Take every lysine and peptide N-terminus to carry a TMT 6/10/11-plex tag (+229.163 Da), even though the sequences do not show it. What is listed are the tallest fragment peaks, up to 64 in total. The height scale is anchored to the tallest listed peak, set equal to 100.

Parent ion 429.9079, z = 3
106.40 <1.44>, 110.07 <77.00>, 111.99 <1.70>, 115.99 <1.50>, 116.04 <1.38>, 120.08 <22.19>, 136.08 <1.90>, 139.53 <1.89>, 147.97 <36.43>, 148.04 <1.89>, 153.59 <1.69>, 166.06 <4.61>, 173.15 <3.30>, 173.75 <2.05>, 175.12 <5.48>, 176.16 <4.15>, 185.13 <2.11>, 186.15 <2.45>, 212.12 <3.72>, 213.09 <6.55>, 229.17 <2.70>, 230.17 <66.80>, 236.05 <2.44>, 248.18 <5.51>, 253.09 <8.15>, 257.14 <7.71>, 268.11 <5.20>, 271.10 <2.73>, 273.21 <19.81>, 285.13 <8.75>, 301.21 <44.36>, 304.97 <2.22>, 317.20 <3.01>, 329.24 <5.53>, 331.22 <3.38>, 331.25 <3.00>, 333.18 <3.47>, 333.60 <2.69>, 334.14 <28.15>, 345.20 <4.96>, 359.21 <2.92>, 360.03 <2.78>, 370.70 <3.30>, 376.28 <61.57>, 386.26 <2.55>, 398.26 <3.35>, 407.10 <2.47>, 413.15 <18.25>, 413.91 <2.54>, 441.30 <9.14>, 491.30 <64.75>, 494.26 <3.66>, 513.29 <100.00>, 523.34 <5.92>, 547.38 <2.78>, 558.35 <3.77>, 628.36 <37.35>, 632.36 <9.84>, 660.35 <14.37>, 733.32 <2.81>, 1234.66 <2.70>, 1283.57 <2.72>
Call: APDFHDK
Est. probability: 98%
Lower-ranked matches: -
Modified residues: only the fixed ones
Formula: C53[13C]8H92N12[15N]2O16
Theoretical neutral mass: 1286.7025 Da
Precursor error: -0.5 ppm
Order taken from the database: none
Interpreted peaks: imm H at 110.07, imm F at 120.08, internal PD at 213.09, whole tag at 230.17, internal HD at 253.09, internal FH-CO at 257.14, a1 at 273.21, internal FH at 285.13, b1 at 301.21, y1 at 376.28, b2 at 398.26, y2 at 491.30, y6^2+ at 494.26, b3 at 513.29, y3 at 628.36, a4 at 632.36, b4 at 660.35

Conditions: Source species: Canis lupus familiaris. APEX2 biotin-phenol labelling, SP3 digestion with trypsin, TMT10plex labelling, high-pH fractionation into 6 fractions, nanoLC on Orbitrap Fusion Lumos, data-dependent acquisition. The sample: strain: MDCK-II. The protease here was trypsin. What were the spectra measured on? Orbitrap Fusion Lumos.